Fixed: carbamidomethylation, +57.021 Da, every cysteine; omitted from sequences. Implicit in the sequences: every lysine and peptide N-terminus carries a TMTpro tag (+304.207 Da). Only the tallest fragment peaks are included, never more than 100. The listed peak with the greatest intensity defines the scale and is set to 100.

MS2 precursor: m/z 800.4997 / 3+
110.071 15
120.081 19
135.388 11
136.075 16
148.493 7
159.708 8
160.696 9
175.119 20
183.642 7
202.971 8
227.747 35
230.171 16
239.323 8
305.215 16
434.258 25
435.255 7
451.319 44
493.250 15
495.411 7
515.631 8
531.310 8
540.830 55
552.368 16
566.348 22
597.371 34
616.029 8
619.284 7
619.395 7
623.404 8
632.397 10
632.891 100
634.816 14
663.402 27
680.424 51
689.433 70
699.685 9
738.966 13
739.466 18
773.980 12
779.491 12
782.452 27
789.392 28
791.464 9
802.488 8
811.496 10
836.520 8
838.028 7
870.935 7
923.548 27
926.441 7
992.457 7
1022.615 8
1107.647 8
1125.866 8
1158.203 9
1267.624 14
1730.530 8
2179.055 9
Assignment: KVEDLALVSGVGATK
Assignment confidence: 90%
Competing matches: none close
Formula: C89[13C]21H190N20[15N]6O31
Monoisotopic mass: 2398.4617 Da
Precursor mass error: +6.5 ppm
Share of listed intensity explained: 53%
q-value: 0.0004
Source protein: Endonuclease/exonuclease/phosphatase family domain-containing protein 1 (EEPD1, Q7L9B9)
Location: 76-90
Taxon: Homo sapiens
Order not shown by the fragments: K1-V2, E3-D4
Labelled peaks: 451.319 y1; 552.368 y2; 623.404 y3; 680.424 y4; 779.491 y5; 836.520 y6; 923.548 y7; 1022.615 y8; 782.452 y13++; 540.830 b4++; 597.371 b5++; 632.891 b6++; 689.433 b7++; 738.966 b8++; 663.402 y4-NH3; 305.215 cleaved tag; 739.466 b8++ isotope

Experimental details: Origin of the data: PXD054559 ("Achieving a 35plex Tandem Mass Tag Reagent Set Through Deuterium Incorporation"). The sample was sourced from Homo sapiens. Sample conditions: material: cells. The proteins underwent trypsin digestion. Method used for fragmentation: HCD.